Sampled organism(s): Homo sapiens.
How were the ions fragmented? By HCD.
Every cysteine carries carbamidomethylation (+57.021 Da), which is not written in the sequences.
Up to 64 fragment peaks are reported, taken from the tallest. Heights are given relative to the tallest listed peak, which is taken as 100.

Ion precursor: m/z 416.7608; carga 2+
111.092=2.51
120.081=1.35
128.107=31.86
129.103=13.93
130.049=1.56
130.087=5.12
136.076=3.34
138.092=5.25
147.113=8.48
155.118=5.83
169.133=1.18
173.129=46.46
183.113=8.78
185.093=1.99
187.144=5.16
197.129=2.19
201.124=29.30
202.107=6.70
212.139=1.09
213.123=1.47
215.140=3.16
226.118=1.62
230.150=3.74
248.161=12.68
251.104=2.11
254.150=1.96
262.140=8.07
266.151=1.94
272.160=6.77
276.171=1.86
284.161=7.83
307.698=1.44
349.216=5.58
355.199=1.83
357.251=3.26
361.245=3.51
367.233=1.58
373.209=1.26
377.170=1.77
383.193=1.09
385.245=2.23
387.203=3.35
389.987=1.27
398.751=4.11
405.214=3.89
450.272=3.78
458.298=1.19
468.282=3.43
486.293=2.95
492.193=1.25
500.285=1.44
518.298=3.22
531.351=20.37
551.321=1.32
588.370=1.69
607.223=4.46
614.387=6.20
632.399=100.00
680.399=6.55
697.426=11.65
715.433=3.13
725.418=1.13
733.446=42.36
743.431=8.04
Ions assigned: 632.399 is y6, 173.129 is a2, 733.446 is y7, 201.124 is b2, 531.351 is y5, 129.103 is y1-H2O, 248.161 is y2, 183.113 is b2-H2O, 147.113 is y1, 284.161 is b3-H2O, 272.160 is internal TLG, 614.387 is y6-H2O, 187.144 is internal TL-CO, 130.087 is y1-NH3, 230.150 is y2-H2O, 361.245 is y3, 215.140 is internal TL, 715.433 is y7-H2O, 385.245 is internal TLGL, 197.129 is internal TL-H2O, 254.150 is internal TLG-H2O, 307.698 is y6-H2O^2+, 373.209 is internal TTLG
Suggested sequence: VTTLGLTK
Confidence in the match: 0.99
Mass error: +0.6 ppm; Bond coverage: 6 of 7; Source protein: Alpha/beta-tubulin-N-acetyltransferase 9 (NAT9, Q9BTE0); Measured neutral mass: 831.507 Da; Order taken from the database: L4-G5